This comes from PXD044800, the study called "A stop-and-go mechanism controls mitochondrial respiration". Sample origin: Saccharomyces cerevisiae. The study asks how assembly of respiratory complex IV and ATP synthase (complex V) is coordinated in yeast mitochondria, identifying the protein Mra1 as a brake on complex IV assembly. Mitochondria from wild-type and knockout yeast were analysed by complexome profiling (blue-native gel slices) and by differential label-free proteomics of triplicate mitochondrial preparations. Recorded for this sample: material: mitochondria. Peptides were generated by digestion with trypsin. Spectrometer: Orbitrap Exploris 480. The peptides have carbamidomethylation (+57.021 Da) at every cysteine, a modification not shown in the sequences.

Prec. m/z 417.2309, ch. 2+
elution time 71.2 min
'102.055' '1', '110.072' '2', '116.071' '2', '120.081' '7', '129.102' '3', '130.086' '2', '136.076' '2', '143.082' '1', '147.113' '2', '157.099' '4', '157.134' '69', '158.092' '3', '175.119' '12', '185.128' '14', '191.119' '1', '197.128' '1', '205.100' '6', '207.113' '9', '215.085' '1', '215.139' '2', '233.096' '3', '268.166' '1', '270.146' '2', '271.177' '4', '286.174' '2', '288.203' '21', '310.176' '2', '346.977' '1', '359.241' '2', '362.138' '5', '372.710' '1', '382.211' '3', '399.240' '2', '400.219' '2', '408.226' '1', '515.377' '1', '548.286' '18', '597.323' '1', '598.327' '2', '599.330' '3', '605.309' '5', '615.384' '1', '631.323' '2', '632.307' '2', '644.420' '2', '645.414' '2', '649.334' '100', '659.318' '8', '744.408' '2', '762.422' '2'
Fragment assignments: 175.119 -> y1 +R, 288.203 -> y2 +I, 548.286 -> y4 +ME, 649.334 -> y5 +T, 762.422 -> y6 +I, 185.128 -> b2 +AI, 286.174 -> b3 +T, 158.092 -> y1-NH3, 271.177 -> y2-NH3, 400.219 -> y3-NH3, 631.323 -> y5-H2O, 632.307 -> y5-NH3, 744.408 -> y6-H2O, 372.710 -> y6-H2O++, 268.166 -> b3-H2O, 157.134 -> a2, 408.226 -> precursor-H2O++, 197.128 -> IT-H2O internal, 205.100 -> TM-CO internal, 215.085 -> TM-H2O internal, 215.139 -> IT internal, 233.096 -> TM internal, 362.138 -> TME internal, 102.055 -> imm. E
Best hit: AITMEIR
Match confidence: 0.95
Alternative assignments: -
Formula: C35H64N10O11S | Theoretical neutral mass: 832.4477 Da | Error: -0.5 ppm | Explained intensity: 79% | Bonds covered: 5 of 6 | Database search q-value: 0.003 | Measured neutral mass: 832.447 Da | Order taken from the database: M4-E5